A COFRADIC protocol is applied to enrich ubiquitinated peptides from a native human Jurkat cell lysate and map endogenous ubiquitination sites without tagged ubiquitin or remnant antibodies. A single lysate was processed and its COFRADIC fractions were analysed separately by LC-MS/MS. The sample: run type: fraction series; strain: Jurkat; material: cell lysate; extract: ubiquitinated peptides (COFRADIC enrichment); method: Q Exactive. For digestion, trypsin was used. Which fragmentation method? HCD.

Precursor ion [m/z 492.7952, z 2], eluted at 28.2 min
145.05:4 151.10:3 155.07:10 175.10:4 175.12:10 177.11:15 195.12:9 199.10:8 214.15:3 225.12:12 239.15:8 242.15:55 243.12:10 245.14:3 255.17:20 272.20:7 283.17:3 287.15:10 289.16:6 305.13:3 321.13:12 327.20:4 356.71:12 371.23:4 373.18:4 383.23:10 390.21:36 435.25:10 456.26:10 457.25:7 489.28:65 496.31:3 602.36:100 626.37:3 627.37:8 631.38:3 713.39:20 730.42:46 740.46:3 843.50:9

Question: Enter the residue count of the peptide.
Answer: Its length is 8 residues.

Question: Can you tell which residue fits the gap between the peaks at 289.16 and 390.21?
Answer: The spacing of 101.05 matches threonine (T), whose residue mass is 101.05.

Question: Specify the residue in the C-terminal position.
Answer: It is arginine (R).

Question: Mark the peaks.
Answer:
m/z 175.12: y1 +R
m/z 289.16: y2 +N
m/z 390.21: y3 +T
m/z 489.28: y4 +V
m/z 245.14: y4 2+
m/z 602.36: y5 +I
m/z 730.42: y6 +Q
m/z 843.50: y7 +L
m/z 255.17: b2 +(ac)-VL
m/z 383.23: b3 +Q
m/z 496.31: b4 +I
m/z 373.18: y3-NH3
m/z 713.39: y6-NH3
m/z 356.71: y6-H2O 2+
m/z 214.15: int. LQ-CO
m/z 242.15: int. LQ

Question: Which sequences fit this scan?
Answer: (ac)-VLQIVTNR
Certainty: near certain
Other possibilities: none close

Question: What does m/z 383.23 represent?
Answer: Peak m/z 383.23 -> b3: the first 3 residues (VLQ), charge 1+.